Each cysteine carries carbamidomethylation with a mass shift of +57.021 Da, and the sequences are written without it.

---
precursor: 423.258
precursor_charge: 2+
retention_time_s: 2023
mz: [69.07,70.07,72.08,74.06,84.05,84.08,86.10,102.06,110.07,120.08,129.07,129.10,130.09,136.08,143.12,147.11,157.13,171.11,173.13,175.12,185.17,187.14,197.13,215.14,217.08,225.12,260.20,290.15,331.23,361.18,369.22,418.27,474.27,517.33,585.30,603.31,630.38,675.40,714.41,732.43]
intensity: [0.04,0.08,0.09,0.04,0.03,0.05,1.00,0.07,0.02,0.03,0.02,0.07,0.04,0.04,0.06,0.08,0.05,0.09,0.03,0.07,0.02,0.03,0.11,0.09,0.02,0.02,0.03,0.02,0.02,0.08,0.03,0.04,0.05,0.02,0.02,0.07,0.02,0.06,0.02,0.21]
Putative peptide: IGGTVSALK - confident, 99%
Modifications: none
Matched intensity: 64%
Bond coverage: 7 of 8
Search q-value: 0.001
Neutral mass: 844.501 Da
Residues the ladder does not order: G3-T4
Marked peaks:
| m/z | ion |
|---|---|
| 86.10 | imm L/I |
| 732.43 | y8 |
| 72.08 | imm V |
| 171.11 | b2 |
| 147.11 | y1 |
| 129.10 | y1-H2O |
| 143.12 | a2 |
| 675.40 | y7 |
| 84.08 | imm K-NH3 |
| 130.09 | y1-NH3 |
| 418.27 | y4 |
| 74.06 | imm T |
| 260.20 | y2 |
| 517.33 | y5 |
| 331.23 | y3 |
| 714.41 | y8-H2O |

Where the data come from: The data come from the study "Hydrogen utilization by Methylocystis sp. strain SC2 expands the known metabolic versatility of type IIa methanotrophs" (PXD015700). In terms of species, the sample is from Methylocystis hydrogenophila. Sample conditions: strain: SC2; material: cells. Digest: trypsin. The mass spectrometer was Q Exactive.